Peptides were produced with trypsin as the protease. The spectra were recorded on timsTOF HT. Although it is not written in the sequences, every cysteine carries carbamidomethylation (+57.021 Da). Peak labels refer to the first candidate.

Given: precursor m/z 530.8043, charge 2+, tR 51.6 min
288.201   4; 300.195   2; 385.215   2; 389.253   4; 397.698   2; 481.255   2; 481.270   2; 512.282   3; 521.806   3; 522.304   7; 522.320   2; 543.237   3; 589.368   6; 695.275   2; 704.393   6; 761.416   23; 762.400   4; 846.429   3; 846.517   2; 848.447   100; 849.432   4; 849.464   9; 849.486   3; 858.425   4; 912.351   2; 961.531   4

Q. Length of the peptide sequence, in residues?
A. A total of 10 residues.

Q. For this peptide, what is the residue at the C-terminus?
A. The residue is arginine (R).

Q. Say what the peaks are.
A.
- 288.201: y_2 +LR
- 389.253: y_3 +T
- 589.368: y_5 +SL
- 704.393: y_6 +D
- 761.416: y_7 +G
- 848.447: y_8 +S
- 961.531: y_9 +I
- 481.270: y_9^2
- 300.195: b_3 +VIS
- 521.806: precursor-H2O^2

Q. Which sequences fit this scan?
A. VISGDSLTLR
Conf.: high, 99%
Not ruled out: -

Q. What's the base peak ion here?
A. m/z 848.447 is due to y_8, that is, the last 8 residues (SGDSLTLR), charge 1+.